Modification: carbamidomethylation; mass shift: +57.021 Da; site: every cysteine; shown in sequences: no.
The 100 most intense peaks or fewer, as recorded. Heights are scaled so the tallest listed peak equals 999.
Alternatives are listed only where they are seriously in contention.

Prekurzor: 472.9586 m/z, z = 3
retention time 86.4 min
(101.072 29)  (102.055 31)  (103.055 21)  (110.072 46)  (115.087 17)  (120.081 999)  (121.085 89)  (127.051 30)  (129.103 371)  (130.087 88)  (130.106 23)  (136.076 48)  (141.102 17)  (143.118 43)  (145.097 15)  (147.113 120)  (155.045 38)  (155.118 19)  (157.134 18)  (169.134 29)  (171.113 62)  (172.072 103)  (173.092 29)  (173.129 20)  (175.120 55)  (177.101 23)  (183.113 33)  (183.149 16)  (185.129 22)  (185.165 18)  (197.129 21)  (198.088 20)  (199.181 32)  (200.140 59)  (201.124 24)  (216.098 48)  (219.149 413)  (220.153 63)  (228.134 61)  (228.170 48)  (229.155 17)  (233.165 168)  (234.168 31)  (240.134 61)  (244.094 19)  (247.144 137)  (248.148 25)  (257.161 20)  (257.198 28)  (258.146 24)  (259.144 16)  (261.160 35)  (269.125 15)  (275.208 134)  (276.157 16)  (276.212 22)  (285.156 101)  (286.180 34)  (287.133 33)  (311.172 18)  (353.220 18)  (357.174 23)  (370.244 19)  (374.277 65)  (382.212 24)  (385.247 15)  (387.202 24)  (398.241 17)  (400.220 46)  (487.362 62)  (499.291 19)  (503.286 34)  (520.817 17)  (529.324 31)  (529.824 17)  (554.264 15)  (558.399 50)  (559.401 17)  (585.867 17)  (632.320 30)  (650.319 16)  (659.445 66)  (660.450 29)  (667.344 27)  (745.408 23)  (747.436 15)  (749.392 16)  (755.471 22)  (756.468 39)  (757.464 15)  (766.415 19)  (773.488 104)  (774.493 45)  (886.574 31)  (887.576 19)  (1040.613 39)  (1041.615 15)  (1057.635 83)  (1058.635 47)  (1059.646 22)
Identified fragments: 120.081 is immonium F, 121.085 is immonium F M+1, 129.103 is y1-H2O, 130.087 is y1-NH3, 130.106 is y1-H2O M+1, 143.118 is internal IG-CO, 145.097 is internal TA-CO, 147.113 is y1, 157.134 is internal AL-CO, 171.113 is internal IG, 172.072 is internal GN, 173.092 is internal TA, 185.129 is internal AL, 198.088 is internal NT-H2O, 200.140 is internal NL-CO, 216.098 is internal NT, 219.149 is a2, 220.153 is a2 M+1, 228.134 is internal NL, 228.170 is internal VK, 233.165 is internal FI-CO, 234.168 is internal FI-CO M+1, 247.144 is b2, 248.148 is b2 M+1, 257.198 is y2-H2O, 261.160 is internal FI, 269.125 is internal NTA-H2O, 275.208 is y2, 276.212 is y2 M+1, 285.156 is internal IGN, 287.133 is internal NTA, 353.220 is y10+++, 374.277 is y3, 385.247 is internal TALV, 398.241 is internal IGNL, 400.220 is internal LNTA, 487.362 is y4, 529.324 is y10++, 529.824 is y10++ M+1, 558.399 is y5, 559.401 is y5 M+1, 585.867 is y11++, 659.445 is y6, 660.450 is y6 M+1, 755.471 is y7-H2O, 756.468 is y7-NH3, 757.464 is y7-NH3 M+1, 773.488 is y7, 774.493 is y7 M+1, 886.574 is y8, 887.576 is y8 M+1, 1040.613 is y10-NH3, 1041.615 is y10-NH3 M+1, 1057.635 is y10, 1058.635 is y10 M+1, 1059.646 is y10 M+2
Matches: {"VFIGNLNTALVKK": 0.90, "VFIGNLNTAIVKK": 0.10}
Modified residues: none | Theoretical neutral mass: 1415.8500 Da | Bond coverage: 10 of 12

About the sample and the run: Sample: Homo sapiens. Experimental condition: material: peripheral blood mononuclear cells; treatment: inflammatory stimulation; extract: nuclear proteins; method: Q Exactive LC-MS/MS. Protease: trypsin. Spectra were acquired by HCD fragmentation.